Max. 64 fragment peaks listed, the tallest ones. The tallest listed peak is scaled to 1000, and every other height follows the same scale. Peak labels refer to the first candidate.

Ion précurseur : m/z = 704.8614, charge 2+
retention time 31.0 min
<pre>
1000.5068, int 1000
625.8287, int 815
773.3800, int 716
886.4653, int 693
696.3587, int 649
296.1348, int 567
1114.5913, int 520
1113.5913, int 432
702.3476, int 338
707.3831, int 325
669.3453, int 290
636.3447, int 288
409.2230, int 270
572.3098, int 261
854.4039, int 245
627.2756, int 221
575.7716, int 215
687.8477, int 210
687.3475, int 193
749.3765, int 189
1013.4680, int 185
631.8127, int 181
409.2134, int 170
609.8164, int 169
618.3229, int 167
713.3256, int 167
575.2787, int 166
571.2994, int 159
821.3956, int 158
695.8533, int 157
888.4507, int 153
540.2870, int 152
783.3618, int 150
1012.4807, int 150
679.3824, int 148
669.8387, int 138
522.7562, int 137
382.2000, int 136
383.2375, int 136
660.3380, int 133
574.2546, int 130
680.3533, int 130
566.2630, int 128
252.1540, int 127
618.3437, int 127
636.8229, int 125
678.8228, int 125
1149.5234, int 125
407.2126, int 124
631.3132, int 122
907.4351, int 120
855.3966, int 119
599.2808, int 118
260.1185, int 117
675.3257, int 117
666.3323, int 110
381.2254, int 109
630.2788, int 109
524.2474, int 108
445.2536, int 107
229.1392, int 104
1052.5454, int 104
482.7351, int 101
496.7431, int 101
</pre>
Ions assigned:
571.2994  y4
702.3476  y5
773.3800  y6
886.4653  y7
1000.5068  y8
1113.5913  y9
625.8287  y10 2+
669.3453  y11 2+
296.1348  b3
409.2230  b4
636.3447  b6
707.3831  b7
1012.4807  b9
1149.5234  b10
575.2787  b10 2+
631.8127  b11 2+
660.3380  y11-H2O 2+
618.3437  b6-H2O
821.3956  b8-NH3
566.2630  b10-H2O 2+
381.2254  a4
695.8533  p-H2O 2+
696.3587  p-NH3 2+
1114.5913  y9 M+1
Top hit: ASHLNLAMC(+71.04)HLK
Estimated confidence: 0.99
PTMs: propionamide on C9; Elemental formula: C60H101N19O16S2; Explained intensity: 59%; Bond coverage: 11 of 11; From protein: Peptidyl-prolyl cis-trans isomerase FKBP4 (FKBP4, Q02790); Observed mass: 1407.708 Da; Order taken from the database: none

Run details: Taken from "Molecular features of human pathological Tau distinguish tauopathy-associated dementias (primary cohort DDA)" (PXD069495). Sample species: Homo sapiens. The sample: material: cerebral cortex; clinical group: chronic traumatic encephalopathy; extract: sarkosyl-insoluble fraction. Proteolysis was carried out with trypsin. Instrument for these spectra: timsTOF Pro.